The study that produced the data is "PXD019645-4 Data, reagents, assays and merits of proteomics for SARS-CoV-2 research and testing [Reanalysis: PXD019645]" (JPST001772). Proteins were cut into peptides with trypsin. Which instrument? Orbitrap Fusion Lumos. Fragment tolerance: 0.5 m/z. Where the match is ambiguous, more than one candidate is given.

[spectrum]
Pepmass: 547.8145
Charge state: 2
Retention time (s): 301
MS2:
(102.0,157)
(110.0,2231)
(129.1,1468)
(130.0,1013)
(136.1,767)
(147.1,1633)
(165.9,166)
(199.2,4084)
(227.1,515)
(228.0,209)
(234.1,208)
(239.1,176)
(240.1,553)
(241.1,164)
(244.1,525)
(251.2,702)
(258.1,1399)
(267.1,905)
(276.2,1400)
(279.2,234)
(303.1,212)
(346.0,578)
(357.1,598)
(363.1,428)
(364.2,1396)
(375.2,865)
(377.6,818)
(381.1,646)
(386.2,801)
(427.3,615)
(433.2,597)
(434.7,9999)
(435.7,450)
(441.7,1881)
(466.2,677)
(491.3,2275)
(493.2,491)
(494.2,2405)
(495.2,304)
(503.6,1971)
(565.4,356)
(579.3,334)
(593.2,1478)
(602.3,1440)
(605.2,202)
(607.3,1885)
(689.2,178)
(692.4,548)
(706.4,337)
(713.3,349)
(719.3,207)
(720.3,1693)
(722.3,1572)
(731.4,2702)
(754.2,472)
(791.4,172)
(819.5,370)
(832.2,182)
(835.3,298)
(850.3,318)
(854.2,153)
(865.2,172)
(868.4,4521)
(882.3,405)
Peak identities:
  110.0 imm. H
  129.1 y1-18
  147.1 y1
  199.2 a2
  227.1 b2
  258.1 y2-18
  276.2 y2
  364.2 b3
  375.2 y3
  434.7 y7^2
  491.3 y8^2
  493.2 b4
  579.3 a5
  602.3 y5
  607.3 b5
  692.4 a6
  713.3 y6-18
  720.3 b6
  731.4 y6
  819.5 b7
  850.3 y7-18
  868.4 y7
Potential peptides: {"IIHENIVEK": 0.99}
Formula: C49H83N13O15; Calculated mass: 1093.6132 Da; Mass error: +1.2 ppm; Bond coverage: 8 of 8; Observed mass: 1093.614 Da